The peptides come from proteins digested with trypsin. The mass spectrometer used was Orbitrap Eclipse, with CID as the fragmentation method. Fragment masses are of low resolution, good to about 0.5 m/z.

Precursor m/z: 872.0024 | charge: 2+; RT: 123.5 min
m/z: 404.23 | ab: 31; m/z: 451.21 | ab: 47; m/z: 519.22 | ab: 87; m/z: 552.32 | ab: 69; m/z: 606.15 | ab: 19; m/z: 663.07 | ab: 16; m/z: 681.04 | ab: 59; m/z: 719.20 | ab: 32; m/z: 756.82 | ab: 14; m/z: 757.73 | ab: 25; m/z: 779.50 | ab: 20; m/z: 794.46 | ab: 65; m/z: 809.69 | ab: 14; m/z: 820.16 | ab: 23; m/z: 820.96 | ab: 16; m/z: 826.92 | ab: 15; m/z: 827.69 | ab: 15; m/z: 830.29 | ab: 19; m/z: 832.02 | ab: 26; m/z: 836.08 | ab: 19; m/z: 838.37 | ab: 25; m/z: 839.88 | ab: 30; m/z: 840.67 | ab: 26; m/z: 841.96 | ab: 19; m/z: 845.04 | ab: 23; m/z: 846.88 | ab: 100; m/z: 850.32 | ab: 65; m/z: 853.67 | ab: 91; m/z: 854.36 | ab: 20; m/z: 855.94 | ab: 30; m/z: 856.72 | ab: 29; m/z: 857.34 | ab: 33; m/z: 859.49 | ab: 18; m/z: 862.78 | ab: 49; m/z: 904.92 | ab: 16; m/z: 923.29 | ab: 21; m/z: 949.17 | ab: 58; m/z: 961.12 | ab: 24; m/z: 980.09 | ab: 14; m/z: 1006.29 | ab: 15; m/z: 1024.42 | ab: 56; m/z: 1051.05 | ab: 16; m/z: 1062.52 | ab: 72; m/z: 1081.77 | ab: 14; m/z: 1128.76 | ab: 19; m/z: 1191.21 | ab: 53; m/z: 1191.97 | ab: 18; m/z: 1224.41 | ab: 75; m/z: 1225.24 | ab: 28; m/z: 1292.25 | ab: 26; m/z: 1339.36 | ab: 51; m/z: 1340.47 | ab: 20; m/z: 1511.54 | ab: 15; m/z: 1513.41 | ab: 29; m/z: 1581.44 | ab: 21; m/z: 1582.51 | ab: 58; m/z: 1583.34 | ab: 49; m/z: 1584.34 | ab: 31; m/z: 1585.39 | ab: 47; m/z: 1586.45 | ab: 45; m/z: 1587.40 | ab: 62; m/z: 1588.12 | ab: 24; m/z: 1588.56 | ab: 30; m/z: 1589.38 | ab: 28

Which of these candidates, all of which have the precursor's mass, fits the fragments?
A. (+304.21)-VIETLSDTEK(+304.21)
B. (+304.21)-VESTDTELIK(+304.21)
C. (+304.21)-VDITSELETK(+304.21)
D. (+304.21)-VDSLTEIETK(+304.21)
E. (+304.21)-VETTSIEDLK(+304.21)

(+304.21)-VDSLTEIETK(+304.21), choice D.

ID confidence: 0.99
Labelled peaks: [(404.23, "b1"), (451.21, "y1"), (519.22, "b2"), (552.32, "y2"), (606.15, "b3"), (681.04, "y3"), (719.20, "b4"), (794.46, "y4"), (820.16, "b5"), (862.78, "p-H2O++"), (923.29, "y5"), (949.17, "b6"), (1024.42, "y6"), (1062.52, "b7"), (1224.41, "y8"), (1225.24, "y8 isotope"), (1339.36, "y9"), (1340.47, "y9 isotope")]